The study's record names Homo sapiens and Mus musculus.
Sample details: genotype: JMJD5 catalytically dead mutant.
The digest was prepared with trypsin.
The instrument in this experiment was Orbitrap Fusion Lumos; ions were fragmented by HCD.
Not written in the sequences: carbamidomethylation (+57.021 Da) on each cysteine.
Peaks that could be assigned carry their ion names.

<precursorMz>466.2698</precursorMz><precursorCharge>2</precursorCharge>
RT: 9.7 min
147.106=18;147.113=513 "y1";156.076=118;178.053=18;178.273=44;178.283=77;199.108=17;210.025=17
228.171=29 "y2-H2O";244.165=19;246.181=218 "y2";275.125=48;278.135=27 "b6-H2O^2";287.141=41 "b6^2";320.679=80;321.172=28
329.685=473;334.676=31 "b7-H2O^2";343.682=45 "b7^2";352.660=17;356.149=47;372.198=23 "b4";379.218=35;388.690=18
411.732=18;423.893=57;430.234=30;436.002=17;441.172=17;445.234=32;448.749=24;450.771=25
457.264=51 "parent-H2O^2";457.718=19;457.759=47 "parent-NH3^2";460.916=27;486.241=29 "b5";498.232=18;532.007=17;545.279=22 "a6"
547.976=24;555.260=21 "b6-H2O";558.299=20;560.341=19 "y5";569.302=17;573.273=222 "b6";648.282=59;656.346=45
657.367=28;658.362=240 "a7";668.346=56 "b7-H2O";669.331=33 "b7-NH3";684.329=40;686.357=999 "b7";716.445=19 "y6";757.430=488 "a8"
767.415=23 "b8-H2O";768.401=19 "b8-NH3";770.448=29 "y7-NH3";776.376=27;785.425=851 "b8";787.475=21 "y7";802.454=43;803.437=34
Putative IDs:
1. GSARNSLVK, probability 99%
Molecular formula: C38H70N14O13; Theoretical neutral mass: 930.5247 Da; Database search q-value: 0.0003; Species: Homo sapiens; Residues the ladder does not order: G1-S2